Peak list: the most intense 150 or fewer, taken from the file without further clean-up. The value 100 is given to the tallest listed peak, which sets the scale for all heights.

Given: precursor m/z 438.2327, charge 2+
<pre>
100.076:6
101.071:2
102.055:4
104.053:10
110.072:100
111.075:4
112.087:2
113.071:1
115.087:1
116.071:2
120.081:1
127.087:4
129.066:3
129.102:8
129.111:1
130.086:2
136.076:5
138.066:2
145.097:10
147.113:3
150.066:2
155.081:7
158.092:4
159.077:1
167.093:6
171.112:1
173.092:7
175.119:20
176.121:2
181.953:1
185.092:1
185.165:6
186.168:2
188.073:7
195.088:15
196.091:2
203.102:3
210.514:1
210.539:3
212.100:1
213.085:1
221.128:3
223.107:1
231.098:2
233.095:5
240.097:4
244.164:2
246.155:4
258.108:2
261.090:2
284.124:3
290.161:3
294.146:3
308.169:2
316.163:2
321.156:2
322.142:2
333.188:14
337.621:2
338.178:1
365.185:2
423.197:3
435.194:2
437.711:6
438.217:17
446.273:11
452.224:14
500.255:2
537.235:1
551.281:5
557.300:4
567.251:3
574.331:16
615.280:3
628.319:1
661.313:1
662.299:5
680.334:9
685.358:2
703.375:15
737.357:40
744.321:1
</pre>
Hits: {"ATEQLSAR": "99%"}
PTMs: none
Chemical formula: C35H62N12O14
Monoisotopic mass: 874.4508 Da
Mass error: +0.0 ppm
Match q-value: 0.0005
Organism: Bacillus subtilis
Precursor neutral mass: 874.451 Da
Order taken from the database: A1-T2
Annotated peaks: 175.119 is y1, 574.331 is y5, 703.375 is y6, 333.188 is y3, 446.273 is y4, 145.097 is a2, 173.092 is b2, 155.081 is b2-H2O, 246.155 is y2, 102.055 is immonium E, 158.092 is y1-NH3, 557.300 is y5-NH3, 284.124 is b3-H2O, 685.358 is y6-H2O, 101.071 is immonium Q, 176.121 is y1 iso1, 316.163 is y3-NH3, 112.087 is immonium R-NH3

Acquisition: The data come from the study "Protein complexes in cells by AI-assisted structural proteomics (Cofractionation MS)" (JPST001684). The sample was sourced from Bacillus subtilis subsp. subtilis str. 168. Sample conditions: strain: 168. The protease here was trypsin. Run on Q Exactive.